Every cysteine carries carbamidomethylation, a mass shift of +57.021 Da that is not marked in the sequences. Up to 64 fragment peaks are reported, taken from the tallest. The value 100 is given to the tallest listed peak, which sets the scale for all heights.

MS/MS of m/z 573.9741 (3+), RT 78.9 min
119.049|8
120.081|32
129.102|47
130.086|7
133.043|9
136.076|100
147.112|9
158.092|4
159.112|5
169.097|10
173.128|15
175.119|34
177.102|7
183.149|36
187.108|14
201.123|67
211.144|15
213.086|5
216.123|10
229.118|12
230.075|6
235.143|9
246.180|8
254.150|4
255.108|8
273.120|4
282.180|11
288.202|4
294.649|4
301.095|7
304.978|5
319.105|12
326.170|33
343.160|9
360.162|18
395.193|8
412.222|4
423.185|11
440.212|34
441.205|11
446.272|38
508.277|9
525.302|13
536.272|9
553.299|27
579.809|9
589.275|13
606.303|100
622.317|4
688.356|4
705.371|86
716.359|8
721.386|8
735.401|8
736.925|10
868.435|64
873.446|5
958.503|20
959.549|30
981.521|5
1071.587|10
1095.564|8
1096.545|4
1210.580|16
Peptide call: VSIPLDNLYVCGTLR
Match confidence: very high
Close rivals: none close
Modifications: only the fixed ones; Molecular formula: C76H126N20O23S; Backbone bonds with an ion: 10 of 14; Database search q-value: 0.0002; Protein: Reelin (DPMN_131701, A0A9D4FR46); Residues: 891-905; Protein's organism: Dreissena polymorpha; Order not shown by the fragments: V1-S2, I3-L5, G12-T13
Assigned peaks: y1 175.119, y2 288.202, y4 446.272, y5 606.303, y6 705.371, y7 868.435, y8 981.521, y9 1095.564, y10 1210.580, b2 187.108, y1-NH3 158.092, y5-NH3 589.275, y5-H2O 2+ 294.649, b2-H2O 169.097, b3-H2O 282.180, b7-H2O 721.386, a2 159.112, int(SI-CO) 173.128, int(IP-CO) 183.149, int(SI) 201.123, int(IP) 211.144, int(LD) 229.118, int(DN) 230.075, int(CGT-H2O) 301.095, int(CGT) 319.105, int(PLD) 326.170, int(LDN) 343.160, int(PLDN) 440.212, int(PLDNL) 553.299, int(PLDNLY) 716.359, imm(C(cam)) 133.043, imm(Y) 136.076

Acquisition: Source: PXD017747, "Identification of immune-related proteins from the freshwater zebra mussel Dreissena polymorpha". Source species: Dreissena polymorpha. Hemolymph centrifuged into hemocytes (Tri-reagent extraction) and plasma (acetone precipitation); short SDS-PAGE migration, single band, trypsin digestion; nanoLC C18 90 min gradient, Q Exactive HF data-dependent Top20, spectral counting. Peptides were produced with trypsin as the protease. These spectra were measured on Q Exactive HF.